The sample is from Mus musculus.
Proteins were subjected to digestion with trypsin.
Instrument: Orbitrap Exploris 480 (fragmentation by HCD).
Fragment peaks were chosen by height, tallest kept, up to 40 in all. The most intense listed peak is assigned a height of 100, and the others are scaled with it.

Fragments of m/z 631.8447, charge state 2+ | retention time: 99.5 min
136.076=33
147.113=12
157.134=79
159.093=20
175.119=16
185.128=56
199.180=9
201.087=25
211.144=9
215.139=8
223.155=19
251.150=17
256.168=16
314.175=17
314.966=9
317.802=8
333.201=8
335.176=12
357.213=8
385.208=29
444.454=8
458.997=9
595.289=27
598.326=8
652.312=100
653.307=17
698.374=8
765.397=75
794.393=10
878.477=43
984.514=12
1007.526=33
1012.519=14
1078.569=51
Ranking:
#1 ALAEILGPYGMK (0.99)
Elemental formula: C58H95N13O16S; Monoisotopic mass: 1261.6740 Da; Precursor mass error: +0.6 ppm; Explained intensity: 72%; Source protein: Nck-associated protein 1-like (Nckap1l, Q8K1X4); Residues: 839-850; Organism: Mus musculus; Measured neutral mass: 1261.675 Da; Residues whose order the peaks leave open: A1-L2, P8-Y9, G10-M11
Fragment assignments:
652.312: y6
157.134: a2
765.397: y7
185.128: b2
1078.569: y10
878.477: y8
136.076: immonium Y
1007.526: y9
385.208: b4
595.289: y5
201.087: int. AE
256.168: b3
335.176: y3
147.113: y1
357.213: a4